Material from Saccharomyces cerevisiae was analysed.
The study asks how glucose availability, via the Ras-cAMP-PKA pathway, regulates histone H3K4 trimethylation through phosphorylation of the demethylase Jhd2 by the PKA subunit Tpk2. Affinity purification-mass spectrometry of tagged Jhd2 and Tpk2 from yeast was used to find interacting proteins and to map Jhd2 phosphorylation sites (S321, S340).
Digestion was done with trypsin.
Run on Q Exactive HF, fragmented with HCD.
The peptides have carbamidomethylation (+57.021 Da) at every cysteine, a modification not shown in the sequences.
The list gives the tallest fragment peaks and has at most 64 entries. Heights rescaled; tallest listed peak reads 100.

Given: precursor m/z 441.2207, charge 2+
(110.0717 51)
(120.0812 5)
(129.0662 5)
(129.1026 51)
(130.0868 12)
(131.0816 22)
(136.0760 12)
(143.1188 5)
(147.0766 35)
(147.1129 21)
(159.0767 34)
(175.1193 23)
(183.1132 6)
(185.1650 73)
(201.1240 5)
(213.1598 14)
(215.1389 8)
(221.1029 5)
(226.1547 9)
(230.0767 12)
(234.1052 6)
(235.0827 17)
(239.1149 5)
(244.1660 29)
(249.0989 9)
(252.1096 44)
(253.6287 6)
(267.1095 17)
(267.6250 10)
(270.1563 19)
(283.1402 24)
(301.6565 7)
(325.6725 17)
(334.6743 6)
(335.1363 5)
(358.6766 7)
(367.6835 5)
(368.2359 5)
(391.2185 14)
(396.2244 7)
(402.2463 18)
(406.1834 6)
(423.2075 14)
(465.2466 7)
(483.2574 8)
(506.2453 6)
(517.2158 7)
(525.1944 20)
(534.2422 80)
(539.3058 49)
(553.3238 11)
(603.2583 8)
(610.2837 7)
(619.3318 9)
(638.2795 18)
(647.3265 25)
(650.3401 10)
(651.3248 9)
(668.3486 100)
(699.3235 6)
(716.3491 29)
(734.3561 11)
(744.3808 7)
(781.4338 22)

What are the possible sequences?
HEEELPK
Probability: 0.99

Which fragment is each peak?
{"110.0717": "imm(H)", "129.1026": "y1-H2O", "130.0868": "y1-NH3", "147.1129": "y1", "226.1547": "y2-H2O", "239.1149": "a2", "244.1660": "y2", "249.0989": "b2-H2O", "267.1095": "b2", "525.1944": "b4", "610.2837": "a5", "638.2795": "b5", "744.3808": "y6"}